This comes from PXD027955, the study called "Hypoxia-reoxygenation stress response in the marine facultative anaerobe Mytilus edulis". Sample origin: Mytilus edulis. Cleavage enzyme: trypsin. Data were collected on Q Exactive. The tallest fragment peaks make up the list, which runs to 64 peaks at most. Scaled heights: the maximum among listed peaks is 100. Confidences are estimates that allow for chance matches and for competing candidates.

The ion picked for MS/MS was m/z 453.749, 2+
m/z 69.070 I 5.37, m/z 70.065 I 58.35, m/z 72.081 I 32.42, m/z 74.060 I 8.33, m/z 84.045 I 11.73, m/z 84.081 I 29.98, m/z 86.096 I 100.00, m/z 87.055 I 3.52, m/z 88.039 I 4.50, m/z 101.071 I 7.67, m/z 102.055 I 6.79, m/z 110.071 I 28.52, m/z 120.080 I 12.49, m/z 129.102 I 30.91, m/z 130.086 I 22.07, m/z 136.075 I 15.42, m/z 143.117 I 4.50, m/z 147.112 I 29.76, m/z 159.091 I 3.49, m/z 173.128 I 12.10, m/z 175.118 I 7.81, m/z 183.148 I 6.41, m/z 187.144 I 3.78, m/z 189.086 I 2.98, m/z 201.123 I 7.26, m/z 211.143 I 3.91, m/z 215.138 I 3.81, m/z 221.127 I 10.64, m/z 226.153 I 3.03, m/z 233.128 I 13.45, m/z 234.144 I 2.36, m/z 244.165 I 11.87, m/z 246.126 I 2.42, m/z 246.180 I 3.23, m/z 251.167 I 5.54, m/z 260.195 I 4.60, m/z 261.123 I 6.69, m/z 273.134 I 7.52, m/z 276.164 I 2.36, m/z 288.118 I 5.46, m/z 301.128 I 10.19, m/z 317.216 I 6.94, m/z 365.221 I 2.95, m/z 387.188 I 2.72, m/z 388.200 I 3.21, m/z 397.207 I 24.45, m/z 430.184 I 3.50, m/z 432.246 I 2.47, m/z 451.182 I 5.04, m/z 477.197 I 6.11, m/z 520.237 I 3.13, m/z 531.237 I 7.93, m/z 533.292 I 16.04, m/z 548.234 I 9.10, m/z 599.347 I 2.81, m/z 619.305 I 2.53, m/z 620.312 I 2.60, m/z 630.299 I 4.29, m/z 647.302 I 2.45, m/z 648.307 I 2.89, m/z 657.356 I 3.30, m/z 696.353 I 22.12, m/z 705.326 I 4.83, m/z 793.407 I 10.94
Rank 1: IPYTDAVK, 99%
Modified residues: none
Monoisotopic mass: 905.4858 Da
Explained intensity: 68%
Source protein: asparagine--tRNA ligase (MEDL_65889, A0A8S3VAZ9)
Location: 332-339
Organism: Mytilus edulis
Neutral mass: 905.483 Da
Annotation:
mz,ion
70.065,Imm-P
72.081,Imm-V
74.060,Imm-T
84.081,Imm-K-NH3
86.096,Imm-L/I
88.039,Imm-D
129.102,y1-H2O
130.086,y1-NH3
136.075,Imm-Y
147.112,y1
183.148,a2
211.143,b2
233.128,PY-CO internal
246.180,y2
261.123,PY internal
288.118,TDA internal
317.216,y3
387.188,TDAV internal
388.200,y7-H2O(2+)
397.207,y7(2+)
432.246,y4
451.182,YTDA internal
477.197,PYTD internal
533.292,y5
548.234,PYTDA internal
647.302,PYTDAV internal
696.353,y6
793.407,y7